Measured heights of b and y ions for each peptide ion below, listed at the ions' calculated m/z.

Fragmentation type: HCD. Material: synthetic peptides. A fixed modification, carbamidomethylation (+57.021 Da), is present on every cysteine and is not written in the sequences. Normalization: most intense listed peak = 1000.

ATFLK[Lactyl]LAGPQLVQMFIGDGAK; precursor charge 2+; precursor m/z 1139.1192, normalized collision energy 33
147.113,271 <y1>
173.092,95 <b2>
218.150,112 <y2>
275.171,538 <y3>
320.160,541 <b3>
390.198,191 <y4>
433.245,538 <b4>
447.220,1000 <y5>
560.304,547 <y6>
633.361,406 <b5>
707.372,728 <y7>
746.445,131 <b6>
838.413,625 <y8>
966.471,534 <y9>
971.556,56 <b9>
1065.540,422 <y10>
1178.624,232 <y11>
1403.735,549 <y13>
1460.757,782 <y14>
1531.794,447 <y15>
1644.878,215 <y16>

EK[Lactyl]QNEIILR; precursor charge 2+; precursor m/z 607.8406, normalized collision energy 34
175.119,379 <y1>
288.203,369 <y2>
330.166,145 <b2>
401.287,442 <y3>
443.261,9 <y7^2>
458.225,27 <b3>
514.371,385 <y4>
520.785,7 <b8^2>
543.319,35 <y8^2>
572.267,19 <b4>
643.414,261 <y5>
701.310,17 <b5>
757.457,768 <y6>
814.394,6 <b6>
885.515,1000 <y7>
1040.562,8 <b8>
1085.631,12 <y8>

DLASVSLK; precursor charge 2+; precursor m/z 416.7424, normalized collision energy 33
147.113,595 <y1>
229.118,426 <b2>
260.197,250 <y2>
300.155,55 <b3>
347.229,503 <y3>
359.229,14 <y7^2>
446.297,137 <y4>
533.329,378 <y5>
604.366,1000 <y6>
686.372,93 <b7>

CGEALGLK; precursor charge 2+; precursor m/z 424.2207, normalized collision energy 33
147.113,1000 <y1>
218.059,68 <b2>
260.197,82 <y2>
317.218,180 <y3>
347.102,57 <b3>
418.139,27 <b4>
430.302,74 <y4>
501.340,92 <y5>
630.382,30 <y6>
687.404,65 <y7>

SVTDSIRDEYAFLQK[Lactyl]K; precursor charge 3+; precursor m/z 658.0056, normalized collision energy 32
147.113,170 <y1>
187.108,482 <b2>
238.147,10 <y3^2>
288.155,56 <b3>
294.689,23 <y4^2>
347.229,312 <y2>
368.224,67 <y5^2>
403.182,3 <b4>
403.742,9 <y6^2>
475.287,136 <y3>
583.770,12 <b10^2>
588.372,176 <y4>
619.288,9 <b11^2>
685.359,52 <y10^2>
735.440,164 <y5>
741.901,61 <y11^2>
759.400,14 <b7>
785.417,271 <y12^2>
806.477,89 <y6>
813.394,11 <b14^2>
842.931,163 <y13^2>
893.455,1000 <y14^2>
942.989,5 <y15^2>
969.540,13 <y7>
1003.469,96 <b9>
1098.583,7 <y8>
1166.532,49 <b10>
1213.610,18 <y9>
1237.570,59 <b11>
1369.711,13 <y10>
1384.638,11 <b12>
1497.722,3 <b13>

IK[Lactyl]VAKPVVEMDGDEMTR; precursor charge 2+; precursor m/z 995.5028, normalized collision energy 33
175.119,379 <y1>
314.207,1000 <b2>
413.276,588 <b3>
484.313,150 <b4>
536.250,240 <y4>
708.298,401 <y6>
1378.598,697 <y12>

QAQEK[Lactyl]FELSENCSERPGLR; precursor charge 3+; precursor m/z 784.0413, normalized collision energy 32
175.119,1000 <y1>
200.103,572 <b2>
299.693,267 <y5^2>
328.162,364 <b3>
329.164,37 <b5^2>
345.224,27 <y3>
407.730,26 <y7^2>
442.277,371 <y4>
457.204,152 <b4>
467.219,7 <b7^2>
487.745,94 <y8^2>
544.767,18 <y9^2>
598.378,131 <y5>
652.804,23 <y11^2>
657.320,110 <b5>
727.421,51 <y6>
768.835,20 <b12^2>
804.389,34 <b6>
814.453,42 <y7>
847.402,55 <y14^2>
933.431,63 <b7>
947.460,46 <y15^2>
974.484,16 <y8>
1076.010,42 <y17^2>

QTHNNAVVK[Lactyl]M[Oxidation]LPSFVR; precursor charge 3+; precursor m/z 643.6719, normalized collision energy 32
175.119,219 <y1>
230.114,28 <b2>
274.187,46 <y2>
298.133,51 <b5^2>
303.174,180 <y5^2>
333.651,36 <b6^2>
359.716,33 <y6^2>
367.172,21 <b3>
383.186,21 <b7^2>
421.256,15 <y3>
481.215,40 <b4>
508.288,118 <y4>
532.778,55 <b9^2>
533.292,180 <y8^2>
582.826,8 <y9^2>
595.258,104 <b5>
605.341,1000 <y5>
662.838,13 <b11^2>
666.295,138 <b6>
711.364,16 <b12^2>
718.425,296 <y6>
765.364,303 <b7>
828.414,6 <b14^2>
850.451,8 <y14^2>
864.432,266 <b8>
865.460,252 <y7>
1064.548,35 <b9>
1065.576,125 <y8>
1164.645,41 <y9>
1211.584,17 <b10>

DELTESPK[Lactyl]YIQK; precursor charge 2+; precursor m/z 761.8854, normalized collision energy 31
147.113,128 <y1>
245.077,1000 <b2>
275.171,87 <y2>
358.161,230 <b3>
388.255,116 <y3>
424.747,67 <y6^2>
459.209,168 <b4>
468.263,57 <y7^2>
551.319,186 <y4>
588.251,33 <b5>
624.803,1 <b10^2>
639.851,4 <y10^2>
675.283,15 <b6>
704.372,9 <y11^2>
751.435,36 <y5>
848.488,557 <y6>
935.520,392 <y7>
972.452,8 <b8>
1064.562,218 <y8>
1165.610,237 <y9>
1278.694,31 <y10>

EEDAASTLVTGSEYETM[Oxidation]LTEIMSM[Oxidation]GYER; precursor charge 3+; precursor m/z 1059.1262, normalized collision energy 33
175.119,1000 <y1>
259.092,330 <b2>
467.225,313 <y3>
524.246,450 <y4>
758.314,314 <y6>

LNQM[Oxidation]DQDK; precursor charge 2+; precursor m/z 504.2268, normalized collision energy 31
147.113,529 <y1>
228.134,983 <b2>
262.140,688 <y2>
326.634,39 <y5^2>
356.193,179 <b3>
390.198,626 <y3>
390.663,389 <y6^2>
447.685,438 <y7^2>
503.228,64 <b4>
505.225,829 <y4>
618.255,57 <b5>
652.261,834 <y5>
746.314,7 <b6>
780.319,1000 <y6>
894.362,987 <y7>

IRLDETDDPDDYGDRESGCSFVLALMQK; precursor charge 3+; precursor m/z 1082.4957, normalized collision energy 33
136.075,90 <Y immonium>
147.113,130 <y1>
270.192,32 <b2>
275.171,98 <y2>
406.212,308 <y3>
498.303,127 <b4>
519.296,113 <y4>
590.333,125 <y5>
627.346,46 <b5>
643.281,32 <b11^2>
724.812,48 <b12^2>
843.421,259 <b7>
958.448,1000 <b8>
980.966,110 <y17^2>
1038.480,54 <y18^2>
1105.451,65 <b19^2>
1144.520,232 <y20^2>
1148.967,209 <b20^2>
1170.527,145 <b10>
1222.501,284 <b21^2>
1272.035,391 <b22^2>
1285.554,250 <b11>
1364.096,345 <b24^2>
1420.638,100 <b25^2>
1486.158,144 <b26^2>
1550.187,49 <b27^2>
1620.666,52 <b14>

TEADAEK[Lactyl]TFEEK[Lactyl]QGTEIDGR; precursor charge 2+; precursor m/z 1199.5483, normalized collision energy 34
175.119,212 <y1>
231.098,405 <b2>
232.140,1000 <y2>
302.135,203 <b3>
347.167,396 <y3>
417.162,213 <b4>
460.251,261 <y4>
488.199,130 <b5>
589.294,234 <y5>
747.363,963 <y7>
817.357,102 <b7>
875.422,439 <y8>
1075.538,545 <y9>
1204.580,599 <y10>
1333.623,602 <y11>
1480.691,713 <y12>
1581.739,840 <y13>
1781.855,357 <y14>

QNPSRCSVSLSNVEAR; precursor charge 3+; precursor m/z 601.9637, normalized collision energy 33
175.119,311 <y1>
246.156,198 <y2>
375.199,183 <y3>
474.267,88 <y4>
588.310,213 <y5>
675.342,1000 <y6>
715.346,71 <b13^2>
788.426,260 <y7>
875.458,405 <y8>